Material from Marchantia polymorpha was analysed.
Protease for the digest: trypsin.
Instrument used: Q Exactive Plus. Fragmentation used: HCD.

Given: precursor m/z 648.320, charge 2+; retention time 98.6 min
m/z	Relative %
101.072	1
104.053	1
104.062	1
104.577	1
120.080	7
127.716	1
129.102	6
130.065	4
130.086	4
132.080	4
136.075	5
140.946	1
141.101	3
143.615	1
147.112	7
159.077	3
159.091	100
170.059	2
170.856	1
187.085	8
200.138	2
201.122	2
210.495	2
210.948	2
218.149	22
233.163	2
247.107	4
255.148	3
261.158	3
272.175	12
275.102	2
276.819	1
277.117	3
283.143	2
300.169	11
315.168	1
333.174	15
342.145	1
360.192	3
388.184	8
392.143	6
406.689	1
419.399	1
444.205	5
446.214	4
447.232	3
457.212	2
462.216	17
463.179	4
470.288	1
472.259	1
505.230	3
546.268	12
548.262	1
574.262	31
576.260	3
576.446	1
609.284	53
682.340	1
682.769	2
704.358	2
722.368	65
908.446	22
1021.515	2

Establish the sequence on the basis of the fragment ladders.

The precursor at m/z 648.320 with charge 2+ has a neutral mass of 1294.625 Da.

Starting from water plus a proton (19.018), the y series reads from the C-terminus:
y1 147.112: +128.094 = K
y2 218.149: +71.037 = A
y3 333.174: +115.025 = D
y4 462.216: +129.042 = E
y5 609.284: +147.068 = F
y6 722.368: +113.084 = L/I
y7 908.446: +186.078 = W
From the last y ion to the intact peptide (MH+): 387.19 = an open gap

b ions in order from the N-terminus, measured from a proton (1.007):
b? 275.102: +274.095 = an open gap
b? 388.184: +113.082 = L/I
b? 574.262: +186.078 = W

The steps fix <gap 274.095>LWLFEDAK, where a mass stands for residues that they leave open. Leu and Ile weigh the same, so both are written L.

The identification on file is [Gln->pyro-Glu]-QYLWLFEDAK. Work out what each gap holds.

274.095 = [Gln->pyro-Glu]-QY (calculated 274.095)
Whole peptide: calculated 1294.623 Da, measured 1294.625.

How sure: near certain
Fragment matches: 101.072 immonium Q, 120.080 immonium F, 129.102 y1-H2O, 130.086 y1-NH3, 136.075 immonium Y, 147.112 y1, 159.091 immonium W, 200.138 y2-H2O, 201.122 y2-NH3, 218.149 y2, 233.163 int(LF-CO), 247.107 a2, 261.158 int(LF), 272.175 int(LW-CO), 275.102 b2, 277.117 int(FE), 300.169 int(LW), 315.168 y3-H2O, 333.174 y3, 360.192 a3, 388.184 b3, 392.143 int(FED), 444.205 y4-H2O, 446.214 y7-NH3^2+, 462.216 y4, 463.179 int(FEDA), 505.230 int(LFED), 546.268 a4, 574.262 b4, 609.284 y5, 704.358 y6-H2O, 722.368 y6, 908.446 y7